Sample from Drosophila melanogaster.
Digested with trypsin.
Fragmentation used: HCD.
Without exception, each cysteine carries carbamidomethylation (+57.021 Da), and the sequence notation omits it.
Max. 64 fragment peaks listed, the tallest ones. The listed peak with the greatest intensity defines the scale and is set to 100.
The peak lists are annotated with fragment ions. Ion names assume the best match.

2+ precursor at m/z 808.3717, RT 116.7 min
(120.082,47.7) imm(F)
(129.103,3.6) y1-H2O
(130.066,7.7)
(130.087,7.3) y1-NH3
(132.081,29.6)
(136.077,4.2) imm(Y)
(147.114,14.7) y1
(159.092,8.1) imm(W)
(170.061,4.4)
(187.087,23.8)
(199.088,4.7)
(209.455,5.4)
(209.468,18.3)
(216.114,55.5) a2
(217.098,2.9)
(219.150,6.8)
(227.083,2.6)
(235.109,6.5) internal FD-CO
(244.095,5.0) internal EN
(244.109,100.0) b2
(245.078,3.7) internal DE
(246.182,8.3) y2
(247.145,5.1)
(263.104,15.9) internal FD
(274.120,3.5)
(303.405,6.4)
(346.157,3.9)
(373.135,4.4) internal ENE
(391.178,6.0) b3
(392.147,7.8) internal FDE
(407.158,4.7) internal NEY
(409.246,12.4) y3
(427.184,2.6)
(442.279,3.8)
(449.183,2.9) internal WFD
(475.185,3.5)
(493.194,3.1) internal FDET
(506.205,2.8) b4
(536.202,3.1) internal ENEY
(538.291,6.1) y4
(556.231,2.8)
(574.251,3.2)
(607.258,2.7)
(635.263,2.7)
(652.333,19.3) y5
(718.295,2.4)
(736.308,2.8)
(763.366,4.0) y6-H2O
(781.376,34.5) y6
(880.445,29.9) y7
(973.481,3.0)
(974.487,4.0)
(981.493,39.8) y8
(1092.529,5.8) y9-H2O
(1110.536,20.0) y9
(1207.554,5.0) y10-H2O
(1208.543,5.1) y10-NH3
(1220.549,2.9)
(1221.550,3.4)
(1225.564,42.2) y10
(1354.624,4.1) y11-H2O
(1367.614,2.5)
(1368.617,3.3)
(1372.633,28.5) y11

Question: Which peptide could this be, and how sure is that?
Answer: GWFDETVENEYVK [almost certain]